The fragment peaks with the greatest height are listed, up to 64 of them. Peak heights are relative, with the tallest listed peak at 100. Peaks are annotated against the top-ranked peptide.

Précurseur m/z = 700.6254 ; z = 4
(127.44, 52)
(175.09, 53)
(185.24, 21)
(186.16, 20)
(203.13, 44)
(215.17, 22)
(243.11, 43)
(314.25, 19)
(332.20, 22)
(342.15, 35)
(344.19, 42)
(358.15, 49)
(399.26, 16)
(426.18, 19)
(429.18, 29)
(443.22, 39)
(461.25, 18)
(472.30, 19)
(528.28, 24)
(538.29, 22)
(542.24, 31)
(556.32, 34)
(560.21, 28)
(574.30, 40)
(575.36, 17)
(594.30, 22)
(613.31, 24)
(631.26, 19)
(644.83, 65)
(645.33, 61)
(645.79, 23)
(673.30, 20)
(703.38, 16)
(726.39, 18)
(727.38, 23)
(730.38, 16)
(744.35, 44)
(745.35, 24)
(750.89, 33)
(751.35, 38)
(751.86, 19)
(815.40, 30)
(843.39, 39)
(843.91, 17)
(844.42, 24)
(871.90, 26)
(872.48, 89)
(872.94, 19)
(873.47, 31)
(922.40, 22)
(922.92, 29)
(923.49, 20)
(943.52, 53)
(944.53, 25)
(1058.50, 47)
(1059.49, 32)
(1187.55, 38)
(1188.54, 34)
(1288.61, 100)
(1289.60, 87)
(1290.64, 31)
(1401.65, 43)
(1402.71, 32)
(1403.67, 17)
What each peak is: a2 175.09 | b2 203.13 | y3 332.20 | y4 461.25 | y9++ 472.30 | b5 560.21 | y5 574.30 | y5 M+1 575.36 | y11++ 594.30 | y12++ 644.83 | b6 673.30 | b7-H2O 726.39 | b7 744.35 | b7 M+1 745.35 | y14++ 751.35 | y16++ 843.91 | y17++ or b17++ 871.90 | y8 872.48 | y18++ 922.92 | y9 943.52 | y9 M+1 944.53 | y10 1058.50 | y10 M+1 1059.49 | y11 1187.55 | y11 M+1 1188.54 | y12 1288.61 | y12 M+1 1289.60 | y13 1401.65 | y13 M+1 1402.71
Rank 1: AMLEDIAVLTGGQVITEDAGLKLENAK
Confidence in the match: firm, 99%
Chemical formula: C121H207N31O42S | Monoisotopic mass: 2798.4736 Da | Precursor mass error: -0.4 ppm | Intensity explained: 53% | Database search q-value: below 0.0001 | Protein match: Chaperonin GroEL 2 (groEL2, Q10WQ4) | Location: 286-312 | Taxon: Trichodesmium erythraeum | Observed mass: 2798.472 Da | Stretches of unproven order: A1-M2, L3-D5, V8-L9, T10-G11, G12-Q13, G20-K22, N25-K27

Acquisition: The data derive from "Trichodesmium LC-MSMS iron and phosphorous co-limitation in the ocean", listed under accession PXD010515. Taxonomy: Trichodesmium erythraeum IMS101. Conditions of this sample: strain: IMS101. Protease for the digest: trypsin. Mass spectrometer: Orbitrap Fusion. The fragment scans are low resolution (about ±0.5 m/z).